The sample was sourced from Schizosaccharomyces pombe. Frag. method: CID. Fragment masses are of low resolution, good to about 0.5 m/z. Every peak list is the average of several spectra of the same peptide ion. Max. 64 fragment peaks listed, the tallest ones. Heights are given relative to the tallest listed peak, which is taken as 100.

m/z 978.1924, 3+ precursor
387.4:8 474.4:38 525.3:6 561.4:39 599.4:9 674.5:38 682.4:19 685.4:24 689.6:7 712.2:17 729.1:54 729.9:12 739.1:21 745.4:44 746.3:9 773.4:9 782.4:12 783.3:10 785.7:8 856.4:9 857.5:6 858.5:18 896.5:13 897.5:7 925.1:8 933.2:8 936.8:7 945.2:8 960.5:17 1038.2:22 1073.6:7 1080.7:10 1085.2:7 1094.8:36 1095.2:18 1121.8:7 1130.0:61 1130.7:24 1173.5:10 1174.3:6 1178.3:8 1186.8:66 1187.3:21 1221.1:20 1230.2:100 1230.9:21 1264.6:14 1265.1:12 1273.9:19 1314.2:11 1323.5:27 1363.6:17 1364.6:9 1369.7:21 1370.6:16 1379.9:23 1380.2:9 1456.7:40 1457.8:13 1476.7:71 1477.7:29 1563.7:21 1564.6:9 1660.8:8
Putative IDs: {"IVLADEENISHAAISPDGELIAISSVLR": "confident"}
Modified residues: none
Share of listed intensity explained: 78%
Cleavages seen: 13 of 27
Taxon: Schizosaccharomyces pombe
Order taken from the database: I1-S10, H11-A13, D17-L20
Explained peaks: 1230.2 -> b24^2, 1476.7 -> b14, 1186.8 -> b23^2, 1130.0 -> b22^2, 729.1 -> y14^2, 745.4 -> y7, 1456.7 -> y14, 561.4 -> y5, 474.4 -> y4, 674.5 -> y6, 1094.8 -> b21^2, 1477.7 -> b14 M+1, 1323.5 -> b26^2, 685.4 -> y13^2, 1379.9 -> b27^2, 1038.2 -> b20^2, 1563.7 -> b15, 1369.7 -> y13, 739.1 -> b14^2, 1221.1 -> b24-18^2, 682.4 -> b13^2, 1273.9 -> b25^2, 858.5 -> y8, 1363.6 -> b13, 1370.6 -> y13 M+1, 1264.6 -> a12 or b25-18^2, 1457.8 -> y14 M+1, 782.4 -> b15^2, 1314.2 -> b26-18^2, 746.3 -> y7 M+1, 1564.6 -> b15 M+1, 856.4 -> y17^2 or a8, 1364.6 -> b13 M+1, 773.4 -> b15-18^2, 1660.8 -> b16, 785.7 -> y15^2, 925.1 -> y18^2, 387.4 -> y3